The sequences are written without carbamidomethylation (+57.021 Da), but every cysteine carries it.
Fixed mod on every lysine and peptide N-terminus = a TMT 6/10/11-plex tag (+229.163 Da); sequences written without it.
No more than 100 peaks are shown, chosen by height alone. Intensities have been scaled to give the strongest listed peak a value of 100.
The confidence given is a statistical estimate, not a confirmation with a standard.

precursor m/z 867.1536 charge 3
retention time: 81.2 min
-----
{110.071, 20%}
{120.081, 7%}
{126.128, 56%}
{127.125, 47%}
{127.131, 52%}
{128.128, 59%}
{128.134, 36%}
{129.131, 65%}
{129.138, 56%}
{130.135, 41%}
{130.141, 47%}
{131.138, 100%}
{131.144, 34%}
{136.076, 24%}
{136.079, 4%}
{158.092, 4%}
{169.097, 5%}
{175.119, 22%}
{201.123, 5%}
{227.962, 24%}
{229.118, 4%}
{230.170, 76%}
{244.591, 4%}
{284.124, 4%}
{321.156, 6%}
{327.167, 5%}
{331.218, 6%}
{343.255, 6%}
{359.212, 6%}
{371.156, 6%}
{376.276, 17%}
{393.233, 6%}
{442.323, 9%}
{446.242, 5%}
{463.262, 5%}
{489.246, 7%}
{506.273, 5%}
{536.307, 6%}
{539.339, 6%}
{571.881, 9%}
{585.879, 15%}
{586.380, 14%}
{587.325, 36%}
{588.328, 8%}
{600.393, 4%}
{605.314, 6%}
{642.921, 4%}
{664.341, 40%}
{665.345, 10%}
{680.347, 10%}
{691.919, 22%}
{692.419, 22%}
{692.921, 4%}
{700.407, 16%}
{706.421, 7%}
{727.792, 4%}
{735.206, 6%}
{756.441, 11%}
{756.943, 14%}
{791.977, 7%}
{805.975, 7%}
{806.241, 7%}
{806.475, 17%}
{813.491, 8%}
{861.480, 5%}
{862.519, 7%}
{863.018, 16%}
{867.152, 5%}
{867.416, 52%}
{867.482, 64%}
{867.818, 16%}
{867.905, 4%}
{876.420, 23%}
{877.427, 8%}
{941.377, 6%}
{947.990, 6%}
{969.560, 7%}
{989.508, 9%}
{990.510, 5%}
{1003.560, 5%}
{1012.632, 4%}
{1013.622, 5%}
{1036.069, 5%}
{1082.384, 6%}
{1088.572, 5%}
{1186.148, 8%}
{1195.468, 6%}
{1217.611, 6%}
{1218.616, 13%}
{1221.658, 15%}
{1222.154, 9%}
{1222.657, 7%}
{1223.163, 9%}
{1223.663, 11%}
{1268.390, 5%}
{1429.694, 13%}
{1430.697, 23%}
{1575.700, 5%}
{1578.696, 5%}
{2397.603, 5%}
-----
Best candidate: LEDLIKPDEVLPDASPAYR (almost certain)
Theoretical neutral mass: 2598.4311 Da
Error: +3.0 ppm
Intensity explained: 68%
Backbone bonds with an ion: 12 of 18
Precursor neutral mass: 2598.439 Da
Order not fixed by the main ion series: E2-D3, P7-D8, P12-D13, A14-S15, P16-Y18
Annotation:
m/z 126.128: reporter ion
m/z 127.125: reporter ion
m/z 127.131: reporter ion
m/z 128.128: reporter ion
m/z 128.134: reporter ion
m/z 129.131: reporter ion
m/z 129.138: reporter ion
m/z 130.135: reporter ion
m/z 130.141: reporter ion
m/z 131.138: reporter ion
m/z 131.144: reporter ion
m/z 136.076: imm(Y)
m/z 158.092: y1-NH3+
m/z 175.119: y1+
m/z 230.170: tag ion
m/z 284.124: PDA internal
m/z 321.156: y2-NH3+
m/z 327.167: ASPA internal
m/z 343.255: b1+
m/z 371.156: PDAS internal
m/z 489.246: y4-NH3+
m/z 506.273: y4+
m/z 585.879: b6++
m/z 586.380: b6++ 13C
m/z 587.325: b3+
m/z 588.328: b3+ 13C
m/z 664.341: y6+
m/z 665.345: y6+ 13C
m/z 691.919: b8++
m/z 692.419: b8++ 13C
m/z 692.921: b8++ 13C2
m/z 700.407: b4+
m/z 756.441: b9++
m/z 756.943: b9++ 13C
m/z 805.975: b10++
m/z 813.491: b5+
m/z 861.480: prec-NH3+++
m/z 862.519: b11++
m/z 867.152: prec+++
m/z 876.420: y8+
m/z 877.427: y8+ 13C
m/z 989.508: y9+
m/z 990.510: y9+ 13C
m/z 1088.572: y10+
m/z 1217.611: y11+
m/z 1429.694: y13+
m/z 1430.697: y13+ 13C

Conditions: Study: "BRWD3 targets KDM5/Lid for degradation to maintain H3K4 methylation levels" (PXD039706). The specimen is from Drosophila melanogaster. The sample: material: embryos; time: 18-24 h after egg laying; extract: anti-HA immunoprecipitation; mixed conditions: BRWD3-HA IP and Oregon-R control IP, 3 replicates each. Peptides were produced with trypsin as the protease. MS instrument: Orbitrap Fusion | fragmentation: HCD.